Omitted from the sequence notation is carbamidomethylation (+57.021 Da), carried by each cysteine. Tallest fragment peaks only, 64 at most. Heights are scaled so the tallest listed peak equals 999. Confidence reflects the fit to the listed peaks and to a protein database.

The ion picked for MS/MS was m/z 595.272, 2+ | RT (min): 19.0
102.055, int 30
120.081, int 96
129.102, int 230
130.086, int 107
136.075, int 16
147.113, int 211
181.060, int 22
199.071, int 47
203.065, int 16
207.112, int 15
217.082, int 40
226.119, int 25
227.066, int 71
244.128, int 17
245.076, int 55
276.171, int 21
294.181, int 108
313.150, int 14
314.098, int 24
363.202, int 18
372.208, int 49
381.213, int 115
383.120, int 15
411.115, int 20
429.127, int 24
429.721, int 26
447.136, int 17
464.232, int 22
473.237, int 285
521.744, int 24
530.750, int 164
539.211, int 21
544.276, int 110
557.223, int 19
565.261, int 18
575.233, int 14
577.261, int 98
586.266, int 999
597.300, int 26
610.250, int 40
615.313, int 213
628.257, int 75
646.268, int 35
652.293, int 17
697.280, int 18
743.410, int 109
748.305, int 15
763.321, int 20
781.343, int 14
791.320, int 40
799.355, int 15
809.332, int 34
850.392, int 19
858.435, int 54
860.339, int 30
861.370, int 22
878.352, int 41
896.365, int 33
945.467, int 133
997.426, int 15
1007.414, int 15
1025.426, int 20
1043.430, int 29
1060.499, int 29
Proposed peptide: EDSDKAYSFK 0.99
Elemental formula: C52H76N12O20 | Monoisotopic mass: 1188.5299 Da | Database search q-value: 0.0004 | Observed mass: 1188.529 Da | Order taken from the database: none
Identified fragments:
102.06,a1
120.08,F immonium
129.10,y1-H2O
130.09,y1-NH3
136.08,Y immonium
147.11,y1
203.07,internal-DS
217.08,a2
227.07,b2-H2O
244.13,internal-DK
245.08,b2
276.17,y2-H2O
294.18,y2
314.10,b3-H2O
363.20,y3-H2O
372.21,y6²⁺
381.21,y3
429.13,b4-H2O
429.72,y7²⁺
447.14,b4
464.23,y8-H2O²⁺
473.24,y8²⁺
521.74,y9-H2O²⁺
530.75,y9²⁺
544.28,y4
557.22,b5-H2O
575.23,b5
586.27,parent-H2O²⁺
597.30,y5-H2O
615.31,y5
628.26,b6-H2O
646.27,b6
743.41,y6
781.34,a7
791.32,b7-H2O
809.33,b7
858.44,y7
878.35,b8-H2O
896.37,b8
945.47,y8
1025.43,b9-H2O
1043.43,b9
1060.50,y9

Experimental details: Sample details: run type: standard; material: synthetic tryptic peptide pool. How were the spectra acquired? On Orbitrap Fusion ETD, using HCD. These are synthetic peptides, not a digest.